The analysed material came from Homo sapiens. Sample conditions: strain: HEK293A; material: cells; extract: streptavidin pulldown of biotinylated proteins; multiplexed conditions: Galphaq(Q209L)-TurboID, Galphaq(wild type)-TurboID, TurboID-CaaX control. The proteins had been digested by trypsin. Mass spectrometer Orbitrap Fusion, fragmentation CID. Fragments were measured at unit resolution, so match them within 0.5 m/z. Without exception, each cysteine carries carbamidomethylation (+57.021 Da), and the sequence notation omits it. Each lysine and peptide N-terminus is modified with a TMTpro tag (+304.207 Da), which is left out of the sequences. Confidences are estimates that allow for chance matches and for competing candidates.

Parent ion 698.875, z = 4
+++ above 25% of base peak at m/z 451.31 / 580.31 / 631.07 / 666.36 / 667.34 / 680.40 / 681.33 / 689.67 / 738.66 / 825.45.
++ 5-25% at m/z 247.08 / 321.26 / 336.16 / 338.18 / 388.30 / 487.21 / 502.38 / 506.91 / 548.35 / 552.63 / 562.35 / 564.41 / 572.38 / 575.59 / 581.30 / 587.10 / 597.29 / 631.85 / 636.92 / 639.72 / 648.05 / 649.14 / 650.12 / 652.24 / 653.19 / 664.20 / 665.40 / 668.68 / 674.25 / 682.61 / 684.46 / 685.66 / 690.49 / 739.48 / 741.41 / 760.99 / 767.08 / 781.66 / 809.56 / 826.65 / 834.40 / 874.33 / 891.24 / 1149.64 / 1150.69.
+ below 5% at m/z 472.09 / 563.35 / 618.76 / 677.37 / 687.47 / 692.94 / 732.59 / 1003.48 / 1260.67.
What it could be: {"QLQEAEQEMEEMKEK": "very likely, 90%"}
Modifications: only the fixed ones | Molecular formula: C100[13C]21H201N23[15N]6O40S2 | Calculated monoisotopic mass: 2791.4554 Da | Bond coverage: 9 of 14 | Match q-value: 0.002 | Organism: Homo sapiens | Observed mass: 2791.471 Da
Assignments: 451.31 -> y1 | 580.31 -> y2 | 506.91 -> y3 2+ | 572.38 -> y4 2+ | 636.92 -> y5 2+ | 767.08 -> y7 2+ | 674.25 -> b3 | 874.33 -> b5 | 1003.48 -> b6 | 1260.67 -> b8 | 631.07 -> b8 2+ | 760.99 -> b10 2+ | 825.45 -> b11 2+ | 891.24 -> b12 2+ | 562.35 -> y2-H2O | 687.47 -> b9-H2O 2+ | 581.30 -> y2 isotope